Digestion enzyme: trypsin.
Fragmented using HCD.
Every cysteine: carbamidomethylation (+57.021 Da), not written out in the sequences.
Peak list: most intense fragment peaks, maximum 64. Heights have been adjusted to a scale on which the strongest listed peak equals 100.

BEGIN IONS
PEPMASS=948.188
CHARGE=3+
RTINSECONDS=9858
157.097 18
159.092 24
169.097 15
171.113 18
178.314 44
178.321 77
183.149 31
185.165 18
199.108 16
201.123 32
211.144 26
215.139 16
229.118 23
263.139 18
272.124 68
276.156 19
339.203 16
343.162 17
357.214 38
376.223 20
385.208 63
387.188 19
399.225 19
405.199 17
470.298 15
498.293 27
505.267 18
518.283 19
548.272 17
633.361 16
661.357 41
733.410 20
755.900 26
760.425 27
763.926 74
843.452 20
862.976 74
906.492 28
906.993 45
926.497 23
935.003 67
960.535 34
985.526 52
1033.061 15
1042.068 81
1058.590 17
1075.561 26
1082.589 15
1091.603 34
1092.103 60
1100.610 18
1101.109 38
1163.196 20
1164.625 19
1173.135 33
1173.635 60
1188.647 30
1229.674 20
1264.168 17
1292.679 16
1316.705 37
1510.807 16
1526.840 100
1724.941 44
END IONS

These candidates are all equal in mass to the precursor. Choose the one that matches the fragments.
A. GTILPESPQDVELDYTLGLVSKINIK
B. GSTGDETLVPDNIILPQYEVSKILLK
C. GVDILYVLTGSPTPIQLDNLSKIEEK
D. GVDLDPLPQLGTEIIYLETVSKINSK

Answer C: GVDILYVLTGSPTPIQLDNLSKIEEK.

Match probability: 0.99
Assigned peaks: 1526.840: b15 | 1042.068: y19(2+) | 763.926: y13(2+) | 862.976: y15(2+) | 272.124: b3 | 935.003: y17(2+) | 385.208: b4 | 1092.103: y20(2+) iso1 | 1173.635: y21(2+) iso1 | 985.526: y18(2+) | 906.993: y16(2+) iso1 | 1724.941: y15 | 661.357: b6 | 357.214: a4 | 1316.705: b13 | 960.535: y8 | 1091.603: y20(2+) | 1173.135: y21(2+) | 201.123: internal LS | 183.149: internal PI-28 | 1188.647: y10 | 906.492: y16(2+) | 498.293: b5 | 760.425: b7 | 1075.561: y9 | 211.144: internal PI | 229.118: internal DI | 926.497: y17-17(2+) | 733.410: y6 | 1229.674: y22(2+) | 376.223: internal LYV | 387.188: y3-18 | 276.156: y2 | 1164.625: y21-17(2+) | 518.283: y4 | 157.097: b2 | 505.267: internal DILY | 171.113: internal PT-28 | 263.139: internal YV | 343.162: internal LDN | 405.199: y3 | 215.139: internal LT | 633.361: a6 | 199.108: internal PT | 339.203: internal PIQ | 1033.061: y19-18(2+) | 470.298: a5 | 1082.589: y20-18(2+)